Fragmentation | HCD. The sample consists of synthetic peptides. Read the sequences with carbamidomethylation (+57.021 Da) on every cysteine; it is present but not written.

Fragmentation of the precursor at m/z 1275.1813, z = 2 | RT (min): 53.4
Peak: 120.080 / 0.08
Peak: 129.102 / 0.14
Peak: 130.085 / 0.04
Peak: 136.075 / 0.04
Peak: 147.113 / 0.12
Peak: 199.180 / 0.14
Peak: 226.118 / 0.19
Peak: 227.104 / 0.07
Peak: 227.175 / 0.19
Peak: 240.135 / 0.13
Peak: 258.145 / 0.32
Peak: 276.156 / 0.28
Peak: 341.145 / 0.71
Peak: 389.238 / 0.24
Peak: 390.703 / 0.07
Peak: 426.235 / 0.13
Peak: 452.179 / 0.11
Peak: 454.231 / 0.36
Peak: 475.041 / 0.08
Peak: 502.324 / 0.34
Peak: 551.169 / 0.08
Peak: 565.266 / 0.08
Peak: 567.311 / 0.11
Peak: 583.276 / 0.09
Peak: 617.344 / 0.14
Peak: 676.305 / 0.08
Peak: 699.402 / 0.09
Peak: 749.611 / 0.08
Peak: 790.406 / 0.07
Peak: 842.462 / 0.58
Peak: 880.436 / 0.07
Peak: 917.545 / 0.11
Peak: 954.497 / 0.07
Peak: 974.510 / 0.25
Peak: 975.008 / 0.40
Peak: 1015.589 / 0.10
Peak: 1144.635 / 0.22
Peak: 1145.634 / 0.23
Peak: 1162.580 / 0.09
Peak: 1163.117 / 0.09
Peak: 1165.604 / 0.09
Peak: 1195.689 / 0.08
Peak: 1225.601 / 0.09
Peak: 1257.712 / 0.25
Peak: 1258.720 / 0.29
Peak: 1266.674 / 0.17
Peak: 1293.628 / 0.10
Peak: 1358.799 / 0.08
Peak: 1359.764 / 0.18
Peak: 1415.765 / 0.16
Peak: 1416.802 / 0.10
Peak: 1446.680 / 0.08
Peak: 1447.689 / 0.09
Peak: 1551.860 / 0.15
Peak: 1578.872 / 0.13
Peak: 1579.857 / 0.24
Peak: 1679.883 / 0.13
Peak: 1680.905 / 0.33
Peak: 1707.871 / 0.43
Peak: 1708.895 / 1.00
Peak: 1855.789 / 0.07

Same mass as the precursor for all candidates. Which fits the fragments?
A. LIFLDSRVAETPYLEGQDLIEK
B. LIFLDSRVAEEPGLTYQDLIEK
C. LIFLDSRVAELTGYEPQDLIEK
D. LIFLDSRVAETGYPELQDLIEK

Option C: LIFLDSRVAELTGYEPQDLIEK. Match counts for b and y ions: 9 for A, 9 for B, 14 for C and 9 for D.

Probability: 0.99
Peak assignments: 120.080 -> imm F, 129.102 -> y(1)-18, 130.085 -> y(1)-17, 136.075 -> imm Y, 147.113 -> y(1), 199.180 -> a(2), 227.175 -> b(2), 258.145 -> y(2)-18, 276.156 -> y(2), 341.145 -> PQD internal, 389.238 -> y(3), 454.231 -> PQDL internal, 502.324 -> y(4), 567.311 -> PQDLI internal, 617.344 -> y(5), 699.402 -> b(13)-18^2, 842.462 -> y(7), 954.497 -> y(8)-17, 974.510 -> y(17)^2, 975.008 -> y(17)^2 iso1, 1015.589 -> b(9), 1144.635 -> b(10), 1145.634 -> b(10) iso1, 1257.712 -> b(11), 1258.720 -> b(11) iso1, 1266.674 -> parent-17^2, 1415.765 -> b(13), 1578.872 -> b(14), 1707.871 -> b(15)